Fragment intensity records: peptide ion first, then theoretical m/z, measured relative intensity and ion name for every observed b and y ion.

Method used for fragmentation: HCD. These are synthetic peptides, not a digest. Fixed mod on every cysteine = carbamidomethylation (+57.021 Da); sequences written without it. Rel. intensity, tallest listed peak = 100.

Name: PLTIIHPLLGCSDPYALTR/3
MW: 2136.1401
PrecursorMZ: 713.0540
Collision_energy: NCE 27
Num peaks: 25
175.119 22 y1
211.144 100 b2
276.167 3 y2
312.192 7 b3
338.213 3 b6^2
360.706 13 y6^2
389.251 3 y3
425.276 3 b4
443.281 11 b8^2
460.288 4 y4
499.823 9 b9^2
538.360 4 b5
623.351 4 y5
675.419 15 b6
709.379 8 b13^2
720.404 42 y6
731.872 16 y13^2
800.401 7 y14^2
835.431 6 y7
922.463 7 y8
964.009 23 y17^2
1020.551 4 y18^2
1139.515 10 y10
1252.599 5 y11
1462.736 6 y13

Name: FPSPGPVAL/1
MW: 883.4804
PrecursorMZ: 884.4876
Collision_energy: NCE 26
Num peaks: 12
245.128 3 b2
332.160 1 b3
399.260 10 y4
429.213 2 b4
456.282 3 y5
486.235 6 b5
553.334 100 y6
583.287 1 b6
640.366 19 y7
682.356 14 b7
737.419 9 y8
753.393 18 b8

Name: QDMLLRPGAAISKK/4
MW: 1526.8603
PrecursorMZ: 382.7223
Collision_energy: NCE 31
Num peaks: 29
147.113 45 y1
159.113 2 y4^3
181.624 3 y3^2
238.166 10 y4^2
244.093 5 b2
273.684 7 y5^2
275.208 17 y2
309.863 2 y9^3
347.557 8 y10^3
362.240 100 y3
375.133 3 b3
379.205 2 b6^2
385.252 5 y11^3
386.240 13 y8^2
461.259 16 b13^3
464.290 22 y9^2
475.324 38 y4
488.217 52 b4
491.761 3 b9^2
520.832 83 y10^2
527.279 2 b10^2
546.361 12 y5
577.374 42 y11^2
617.398 2 y6
642.895 3 y12^2
674.420 8 y7
691.385 1 b13^2
757.403 2 b6
771.472 8 y8

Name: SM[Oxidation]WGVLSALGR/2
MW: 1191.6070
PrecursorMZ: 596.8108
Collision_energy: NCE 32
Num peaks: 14
175.119 15 y1
232.140 11 y2
235.075 46 b2
345.224 6 y3
416.262 10 y4
421.154 6 b3
478.175 11 b4
479.777 3 y9^2
503.294 35 y5
577.244 4 b5
616.378 66 y6
715.446 18 y7
772.468 75 y8
958.547 100 y9

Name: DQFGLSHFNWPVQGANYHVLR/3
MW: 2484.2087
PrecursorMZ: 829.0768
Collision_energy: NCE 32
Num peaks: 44
175.119 22 y1
244.093 91 b2
262.669 7 y4^2
288.203 20 y2
344.200 4 y5^2
387.271 18 y3
391.161 9 b3
401.222 6 y6^2
436.741 5 y7^2
448.183 10 b4
465.251 11 y8^2
523.738 3 b9^2
524.330 28 y4
529.281 9 y9^2
561.267 5 b5
578.815 3 y10^2
616.778 9 b10^2
627.341 26 y11^2
648.299 5 b6
665.304 10 b11^2
687.394 19 y5
720.381 6 y12^2
785.358 12 b7
801.437 26 y6
807.378 2 b14^2
872.474 16 y7
919.466 3 y15^2
929.495 100 y8
932.426 15 b8
962.982 2 y16^2
1046.469 41 b9
1048.035 6 y18^2
1057.554 96 y9
1121.569 9 y19^2
1156.622 28 y10
1185.598 3 y20^2
1232.548 42 b10
1253.675 49 y11
1329.601 2 b11
1428.670 7 b12
1439.754 7 y12
1553.797 5 y13
1556.728 2 b13
1700.866 2 y14

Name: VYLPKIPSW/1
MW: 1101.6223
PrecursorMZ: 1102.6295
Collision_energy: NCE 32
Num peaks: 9
263.139 22 b2
292.129 6 y2
376.223 13 b3
389.182 40 y3
473.276 3 b4
502.266 9 y4
601.371 18 b5
714.455 100 b6
727.414 23 y6

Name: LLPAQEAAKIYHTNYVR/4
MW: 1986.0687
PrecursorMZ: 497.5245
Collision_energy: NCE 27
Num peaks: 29
175.119 1 y1
227.175 12 b2
274.187 1 y2
318.159 1 y7^3
326.674 1 y5^2
395.204 1 y6^2
437.251 1 y3
445.910 1 y11^3
445.919 1 b12^3
476.735 1 y7^2
488.925 1 y12^3
531.611 2 y13^3
533.277 1 y8^2
551.294 2 y4
555.290 7 y14^3
587.641 100 y15^3
597.325 1 y9^2
625.336 2 y16^3
632.844 2 y10^2
652.341 3 y5
668.362 3 y11^2
668.375 3 b12^2
732.883 5 y12^2
789.400 3 y6
796.913 7 y13^2
832.431 5 y14^2
952.464 1 y7
1065.548 1 y8
1193.643 1 y9

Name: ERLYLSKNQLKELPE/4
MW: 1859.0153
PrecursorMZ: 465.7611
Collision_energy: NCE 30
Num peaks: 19
148.060 24 y1
245.113 52 y2
286.151 6 b2
338.195 2 b5^2
399.235 16 b3
501.616 42 b12^3
502.780 8 b8^2
539.310 100 b13^3
562.298 43 b4
566.809 14 b9^2
593.327 10 y10^2
615.335 12 y5
623.351 31 b10^2
675.382 25 b5
687.399 25 b11^2
728.419 5 y6
751.920 27 b12^2
762.414 18 b6
890.509 4 b7

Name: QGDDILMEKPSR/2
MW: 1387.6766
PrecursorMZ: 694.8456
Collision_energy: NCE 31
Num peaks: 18
175.119 17 y1
359.204 59 y3
374.195 4 y6^2
416.141 24 b4
430.737 15 y7^2
487.299 62 y4
529.225 14 b5
544.792 9 y9^2
602.306 3 y10^2
616.341 44 y5
630.816 13 y11^2
642.309 7 b6
747.382 76 y6
860.466 100 y7
973.550 23 y8
1088.577 16 y9
1203.604 11 y10
1260.625 9 y11

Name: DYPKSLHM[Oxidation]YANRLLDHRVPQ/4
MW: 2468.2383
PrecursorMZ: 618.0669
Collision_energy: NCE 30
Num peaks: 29
147.076 11 y1
244.129 10 y2
279.098 12 b2
318.682 3 y5^2
343.198 1 y3
376.196 1 y6^2
421.214 10 b7^2
494.604 1 y12^3
494.731 5 b8^2
499.299 1 y4
543.616 6 y13^3
567.331 1 y9^2
589.302 19 y14^3
611.970 5 b15^3
624.352 3 y10^2
626.997 1 y15^3
636.358 32 y5
656.007 16 y16^3
659.871 8 y11^2
698.706 14 y17^3
731.057 100 y18^3
741.402 19 y12^2
751.385 2 y6
814.920 14 y13^2
841.420 3 b7
864.469 1 y7
883.449 3 y14^2
983.507 6 y16^2
1047.555 1 y17^2

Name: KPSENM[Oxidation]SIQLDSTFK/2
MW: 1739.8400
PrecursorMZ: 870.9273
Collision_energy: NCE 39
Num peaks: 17
147.113 95 y1
226.155 59 b2
294.181 100 y2
313.187 6 b3
395.229 31 y3
442.230 10 b4
482.261 71 y4
556.273 8 b5
597.288 35 y5
703.308 10 b6
710.372 39 y6
790.340 16 b7
838.430 32 y7
903.424 24 b8
951.515 17 y8
1031.483 20 b9
1038.547 22 y9